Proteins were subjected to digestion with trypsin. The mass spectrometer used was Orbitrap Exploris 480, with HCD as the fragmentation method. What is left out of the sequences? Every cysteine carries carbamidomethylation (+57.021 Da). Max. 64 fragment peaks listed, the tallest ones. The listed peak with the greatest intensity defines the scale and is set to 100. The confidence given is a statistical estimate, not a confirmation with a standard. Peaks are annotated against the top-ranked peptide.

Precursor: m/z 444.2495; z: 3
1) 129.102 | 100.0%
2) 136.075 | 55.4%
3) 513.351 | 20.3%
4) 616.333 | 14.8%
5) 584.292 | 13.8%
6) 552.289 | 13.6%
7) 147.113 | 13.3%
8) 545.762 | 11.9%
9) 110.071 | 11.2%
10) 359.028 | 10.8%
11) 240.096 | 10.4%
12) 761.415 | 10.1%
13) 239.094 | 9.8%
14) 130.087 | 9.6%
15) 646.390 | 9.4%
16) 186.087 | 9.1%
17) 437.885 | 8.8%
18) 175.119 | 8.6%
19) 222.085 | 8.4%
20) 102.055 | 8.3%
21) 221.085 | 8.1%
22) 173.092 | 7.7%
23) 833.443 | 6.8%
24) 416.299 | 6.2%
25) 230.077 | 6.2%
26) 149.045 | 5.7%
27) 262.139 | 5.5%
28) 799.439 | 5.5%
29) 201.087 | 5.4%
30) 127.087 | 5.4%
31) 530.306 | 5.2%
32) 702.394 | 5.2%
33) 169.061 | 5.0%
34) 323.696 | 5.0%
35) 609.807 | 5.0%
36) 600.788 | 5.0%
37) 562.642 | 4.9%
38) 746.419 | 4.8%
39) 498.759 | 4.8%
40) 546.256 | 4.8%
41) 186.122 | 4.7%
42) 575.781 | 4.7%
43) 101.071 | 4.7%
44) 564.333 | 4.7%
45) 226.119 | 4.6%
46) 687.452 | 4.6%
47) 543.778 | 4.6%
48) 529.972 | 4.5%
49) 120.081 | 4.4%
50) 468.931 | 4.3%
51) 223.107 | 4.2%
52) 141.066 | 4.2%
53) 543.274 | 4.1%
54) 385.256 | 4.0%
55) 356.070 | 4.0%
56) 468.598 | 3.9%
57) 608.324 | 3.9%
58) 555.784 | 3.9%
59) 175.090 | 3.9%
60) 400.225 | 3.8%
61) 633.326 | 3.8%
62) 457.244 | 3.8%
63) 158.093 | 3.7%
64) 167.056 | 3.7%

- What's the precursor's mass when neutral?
  1329.727 Da, from (m/z − 1.00728) × 3.

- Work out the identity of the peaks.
  y(1) at 147.113, y(3) at 416.299, y(5) at 646.390, y(5)^2 at 323.696, y(6) at 761.415, y(9)^2 at 552.289, y(10)^2 at 616.333, b(4) at 457.244, y(1)-H2O at 129.102, y(1)-NH3 at 130.087, y(9)-H2O^2 at 543.274, y(9)-NH3^2 at 543.778, imm(E) at 102.055

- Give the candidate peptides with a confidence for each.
  VKDNIDTELRK (0.99)

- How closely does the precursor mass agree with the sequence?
  The m/z calculates to 444.2490, so the error is +1.1 ppm.

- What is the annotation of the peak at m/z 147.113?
  The peak at m/z 147.113 is the ion y(1), which here means the last residue (K), charge 1+.